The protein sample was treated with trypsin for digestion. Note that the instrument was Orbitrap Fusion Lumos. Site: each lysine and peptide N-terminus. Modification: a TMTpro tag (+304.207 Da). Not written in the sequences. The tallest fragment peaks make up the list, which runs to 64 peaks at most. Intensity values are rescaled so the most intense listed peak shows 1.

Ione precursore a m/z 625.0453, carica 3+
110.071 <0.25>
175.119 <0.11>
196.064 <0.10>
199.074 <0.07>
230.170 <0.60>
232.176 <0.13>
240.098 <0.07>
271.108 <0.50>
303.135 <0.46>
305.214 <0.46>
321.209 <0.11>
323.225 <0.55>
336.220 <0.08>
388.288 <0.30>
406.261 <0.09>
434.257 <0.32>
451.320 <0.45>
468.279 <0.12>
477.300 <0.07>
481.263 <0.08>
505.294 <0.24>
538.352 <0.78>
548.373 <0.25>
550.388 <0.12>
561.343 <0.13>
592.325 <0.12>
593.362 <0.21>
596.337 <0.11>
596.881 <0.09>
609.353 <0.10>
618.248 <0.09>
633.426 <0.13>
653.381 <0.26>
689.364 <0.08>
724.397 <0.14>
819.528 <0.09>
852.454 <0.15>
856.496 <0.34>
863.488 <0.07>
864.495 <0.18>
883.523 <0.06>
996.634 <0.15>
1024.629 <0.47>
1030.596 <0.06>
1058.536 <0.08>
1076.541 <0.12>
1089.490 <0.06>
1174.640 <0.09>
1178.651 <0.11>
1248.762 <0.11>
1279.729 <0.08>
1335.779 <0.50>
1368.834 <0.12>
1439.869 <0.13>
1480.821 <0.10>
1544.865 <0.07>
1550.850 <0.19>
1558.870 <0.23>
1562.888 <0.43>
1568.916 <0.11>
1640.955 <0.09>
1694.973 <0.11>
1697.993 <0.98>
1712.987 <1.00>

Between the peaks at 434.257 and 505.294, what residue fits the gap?
The distance between the peaks is 71.037, which fits the residue mass of alanine (A), 71.037.

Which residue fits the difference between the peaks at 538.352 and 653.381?
The residue mass of aspartate (D) is 115.027, which matches the gap of 115.029.

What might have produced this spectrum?
1. EASKPVDSK 0.99

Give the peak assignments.
intact tag (305.21), a1 (406.26), b1 (434.26), y1 (451.32), a2 (477.30), b2 (505.29), y2 (538.35), b5 2+ (561.34), b3 (592.33), y3 (653.38), a4 (996.63), b4 (1024.63), b7 (1335.78), y7 (1368.83), y8 (1439.87)

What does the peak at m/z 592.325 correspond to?
m/z 592.325 is labelled b3, which refers to the first 3 residues (EAS), charge 1+.

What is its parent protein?
Thrombospondin type-1 domain-containing protein 7A (Thsd7a, Q69ZU6), residues 473 to 481.

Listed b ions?
b1, b2, b3, b4, b5 and b7.